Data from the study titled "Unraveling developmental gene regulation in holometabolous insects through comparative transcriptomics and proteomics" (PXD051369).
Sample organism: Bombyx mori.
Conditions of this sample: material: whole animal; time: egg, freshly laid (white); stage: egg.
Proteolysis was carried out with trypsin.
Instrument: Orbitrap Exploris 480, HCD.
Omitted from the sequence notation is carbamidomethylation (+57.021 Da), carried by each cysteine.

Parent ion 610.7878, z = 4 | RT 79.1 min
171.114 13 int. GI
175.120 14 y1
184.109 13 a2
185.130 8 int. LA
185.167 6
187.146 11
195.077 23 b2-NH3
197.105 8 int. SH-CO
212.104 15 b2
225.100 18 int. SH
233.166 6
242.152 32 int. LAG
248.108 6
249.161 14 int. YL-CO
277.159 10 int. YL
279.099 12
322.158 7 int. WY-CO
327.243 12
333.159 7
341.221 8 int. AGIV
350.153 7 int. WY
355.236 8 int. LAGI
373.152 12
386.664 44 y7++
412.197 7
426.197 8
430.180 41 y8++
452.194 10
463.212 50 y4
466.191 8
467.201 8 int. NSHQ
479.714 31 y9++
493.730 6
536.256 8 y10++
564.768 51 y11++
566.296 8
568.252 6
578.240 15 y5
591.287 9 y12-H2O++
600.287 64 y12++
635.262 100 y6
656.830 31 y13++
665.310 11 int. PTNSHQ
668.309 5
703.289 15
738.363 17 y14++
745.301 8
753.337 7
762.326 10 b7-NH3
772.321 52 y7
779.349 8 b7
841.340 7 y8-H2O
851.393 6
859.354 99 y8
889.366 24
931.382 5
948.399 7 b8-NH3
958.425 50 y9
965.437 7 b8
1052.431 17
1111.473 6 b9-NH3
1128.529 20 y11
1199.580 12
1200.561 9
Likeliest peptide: NPTNSHQWYLAGIVSHGDGCAR 99%
Modifications: only the fixed ones
Monoisotopic mass: 2439.1138 Da
Error: +3.4 ppm
Share of listed intensity explained: 80%
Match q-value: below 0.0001
Neutral mass: 2439.122 Da
Order not fixed by the main ion series: N1-P2, T3-Q7, G19-A21